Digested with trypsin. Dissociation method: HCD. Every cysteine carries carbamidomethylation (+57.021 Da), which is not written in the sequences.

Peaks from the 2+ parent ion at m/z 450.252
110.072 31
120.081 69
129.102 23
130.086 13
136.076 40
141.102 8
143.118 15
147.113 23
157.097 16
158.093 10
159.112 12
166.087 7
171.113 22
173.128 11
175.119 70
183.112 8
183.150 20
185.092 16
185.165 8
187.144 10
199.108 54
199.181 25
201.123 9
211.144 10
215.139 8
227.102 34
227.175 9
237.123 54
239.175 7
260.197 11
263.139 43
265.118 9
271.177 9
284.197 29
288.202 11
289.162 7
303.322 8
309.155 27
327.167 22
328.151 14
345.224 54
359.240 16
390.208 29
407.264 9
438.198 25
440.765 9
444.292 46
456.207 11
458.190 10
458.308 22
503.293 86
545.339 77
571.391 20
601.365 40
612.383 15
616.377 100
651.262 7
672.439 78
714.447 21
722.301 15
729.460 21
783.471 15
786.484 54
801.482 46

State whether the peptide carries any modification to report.
Yes. On the peptide: cyclisation to pyroglutamate on the N-terminus.

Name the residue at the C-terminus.
That is arginine (R).

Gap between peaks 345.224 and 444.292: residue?
They sit 99.068 apart, and that matches valine (V) (residue mass 99.068).

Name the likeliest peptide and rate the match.
[-17.0265]-QGSVTVGLR
How sure: 99%
Other candidates: none close

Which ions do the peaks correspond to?
158.093 y1-NH3
175.119 y1
271.177 y2-NH3
288.202 y2
345.224 y3
438.198 b5-H2O
444.292 y4
456.207 b5
545.339 y5

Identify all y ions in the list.
y1, y2, y3, y4 and y5.

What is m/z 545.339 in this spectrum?
The peak at m/z 545.339 comes from y5, that is, the last 5 residues (TVGLR), charge 1+.

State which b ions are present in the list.
b5.

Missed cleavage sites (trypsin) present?
Missed cleavages: none.